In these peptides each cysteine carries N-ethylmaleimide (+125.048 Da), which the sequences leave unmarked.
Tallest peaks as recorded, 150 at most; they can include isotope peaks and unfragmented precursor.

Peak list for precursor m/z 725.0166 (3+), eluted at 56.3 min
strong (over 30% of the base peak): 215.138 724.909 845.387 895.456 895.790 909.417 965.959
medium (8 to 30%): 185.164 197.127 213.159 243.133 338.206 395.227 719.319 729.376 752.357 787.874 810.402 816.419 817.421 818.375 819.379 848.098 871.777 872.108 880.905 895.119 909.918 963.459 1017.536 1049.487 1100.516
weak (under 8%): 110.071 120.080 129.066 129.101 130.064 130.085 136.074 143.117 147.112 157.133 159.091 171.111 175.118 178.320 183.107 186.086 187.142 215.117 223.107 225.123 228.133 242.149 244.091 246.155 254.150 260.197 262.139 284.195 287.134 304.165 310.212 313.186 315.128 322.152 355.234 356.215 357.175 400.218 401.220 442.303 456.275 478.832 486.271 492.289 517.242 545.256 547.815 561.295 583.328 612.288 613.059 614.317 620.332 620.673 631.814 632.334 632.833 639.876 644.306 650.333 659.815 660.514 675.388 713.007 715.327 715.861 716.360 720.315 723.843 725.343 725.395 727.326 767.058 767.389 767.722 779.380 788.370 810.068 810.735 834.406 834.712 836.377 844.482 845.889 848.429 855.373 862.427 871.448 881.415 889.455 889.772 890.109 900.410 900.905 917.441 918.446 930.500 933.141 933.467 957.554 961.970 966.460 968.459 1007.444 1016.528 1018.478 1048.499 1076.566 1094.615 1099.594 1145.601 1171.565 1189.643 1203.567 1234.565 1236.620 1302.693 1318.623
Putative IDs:
1. ELLGADAGQFAHPTDSTSLDK [confident, 99%]
Modifications: none
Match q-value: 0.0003
Precursor neutral mass: 2172.028 Da
Order not shown by the fragments: E1-L2, G8-Q9, P13-D15, S16-L19
Marked peaks:
ion	m/z
H immonium	110.071
F immonium	120.080
GA internal	129.066
y1-H2O	129.101
y1-NH3	130.085
LG-CO internal	143.117
y1	147.112
LG internal	171.111
GQ internal	186.086
a2	215.138
b2-H2O	225.123
LGA internal	242.149
b2	243.133
GAD internal	244.091
y2	262.139
LLG internal	284.195
GADA internal	315.128
b3-H2O	338.206
LLGA internal	355.234
b3	356.215
LGAD internal	357.175
b4-H2O	395.227
y19+++	644.306
y6	650.333
y12++	659.815
y13-NH3++	715.327
y14++	752.357
y15++	787.874
y15++ iso1	788.370
y16-H2O++	836.377
y16++	845.387
y16++ iso1	845.889
y17++	880.905
y17++ iso1	881.415
y18-H2O++	900.410
y18-H2O++ iso1	900.905
y18++	909.417
y18++ iso1	909.918
y9	963.459
y19++	965.959
y19++ iso1	966.460
y10	1100.516
y11	1171.565
y12	1318.623

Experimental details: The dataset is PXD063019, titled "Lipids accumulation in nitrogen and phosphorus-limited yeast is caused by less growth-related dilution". The study's record names Yarrowia lipolytica and Rhodotorula toruloides. Experimental condition: strain: IFO0880; material: cells; method: label-free data-dependent acquisition, Orbitrap Fusion Lumos. Digestion: trypsin. For these spectra the fragmentation method was HCD.